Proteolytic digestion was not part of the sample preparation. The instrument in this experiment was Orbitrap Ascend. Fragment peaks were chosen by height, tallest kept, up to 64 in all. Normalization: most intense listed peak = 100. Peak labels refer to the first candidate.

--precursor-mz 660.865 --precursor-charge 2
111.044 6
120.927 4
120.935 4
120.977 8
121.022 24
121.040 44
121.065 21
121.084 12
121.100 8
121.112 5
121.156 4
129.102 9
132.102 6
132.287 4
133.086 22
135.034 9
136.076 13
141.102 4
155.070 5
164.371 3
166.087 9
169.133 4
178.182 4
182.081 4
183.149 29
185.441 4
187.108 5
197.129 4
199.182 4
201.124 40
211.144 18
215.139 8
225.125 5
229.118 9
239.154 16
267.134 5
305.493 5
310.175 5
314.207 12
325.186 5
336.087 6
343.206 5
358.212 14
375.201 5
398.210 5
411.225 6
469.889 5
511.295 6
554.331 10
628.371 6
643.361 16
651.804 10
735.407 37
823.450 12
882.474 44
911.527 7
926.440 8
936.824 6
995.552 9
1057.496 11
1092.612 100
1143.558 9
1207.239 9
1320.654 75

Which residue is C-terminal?
The residue is tyrosine (Y).

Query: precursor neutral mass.
It comes to 1319.715 Da, via (m/z − 1.00728) × 2.

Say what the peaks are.
y1 +Y at 182.081 | y2 +K at 310.175 | y3 +T at 411.225 | y6 +PVQ at 735.407 | y7 +F at 882.474 | y8 +L at 995.552 | y9 +P at 1092.612 | b2 +DI at 229.118 | a2 at 201.124 | int. PVQ at 325.186 | int. PLF at 358.212 | int. PLFPV at 554.331 | immonium Y at 136.076

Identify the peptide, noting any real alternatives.
DIPLFPVQTKY
How sure: high, 99%